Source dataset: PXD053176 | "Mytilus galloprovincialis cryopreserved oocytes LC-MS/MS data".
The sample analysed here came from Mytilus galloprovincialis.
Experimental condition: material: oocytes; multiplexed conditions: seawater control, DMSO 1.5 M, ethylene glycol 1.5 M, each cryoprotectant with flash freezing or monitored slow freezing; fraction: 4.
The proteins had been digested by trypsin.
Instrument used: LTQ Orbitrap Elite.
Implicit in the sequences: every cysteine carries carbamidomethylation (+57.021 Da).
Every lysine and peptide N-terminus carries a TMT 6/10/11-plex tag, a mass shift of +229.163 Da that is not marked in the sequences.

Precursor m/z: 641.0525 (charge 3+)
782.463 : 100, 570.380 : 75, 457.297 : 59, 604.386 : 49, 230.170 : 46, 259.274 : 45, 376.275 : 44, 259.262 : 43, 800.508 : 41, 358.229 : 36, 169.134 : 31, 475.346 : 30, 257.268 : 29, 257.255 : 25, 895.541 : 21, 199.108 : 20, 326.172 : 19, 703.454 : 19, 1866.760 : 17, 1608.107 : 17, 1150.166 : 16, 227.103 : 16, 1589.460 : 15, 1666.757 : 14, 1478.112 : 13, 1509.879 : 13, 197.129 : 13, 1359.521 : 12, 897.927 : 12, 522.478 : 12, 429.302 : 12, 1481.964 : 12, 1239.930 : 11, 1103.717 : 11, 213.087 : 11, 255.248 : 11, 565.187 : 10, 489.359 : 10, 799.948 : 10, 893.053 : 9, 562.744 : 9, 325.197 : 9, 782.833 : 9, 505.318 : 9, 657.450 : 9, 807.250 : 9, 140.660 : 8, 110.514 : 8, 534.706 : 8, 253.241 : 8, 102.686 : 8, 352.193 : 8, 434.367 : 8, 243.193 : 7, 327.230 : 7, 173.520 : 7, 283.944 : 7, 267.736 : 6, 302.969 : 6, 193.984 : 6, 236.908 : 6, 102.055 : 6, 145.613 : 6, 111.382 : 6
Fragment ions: y1 376.275, y2 475.346, y3 604.386, y4 703.454, y5 800.508, b1 358.229, b2 457.297, b3 570.380, b5 782.463, b6 895.541, a2 429.302, internal PV-28 169.134, internal PV 197.129, internal PE-28 199.108, internal PD 213.087, internal PE 227.103, internal LPD 326.172, imm E 102.055, tag ion 230.170
Assignment: QVLPDLPEPVEVK (99%)
Chemical formula: C83[13C]8H151N17[15N]2O25; Monoisotopic mass: 1920.1338 Da; Intensity explained: 54%; Stretches of unproven order: P4-D5, P7-E8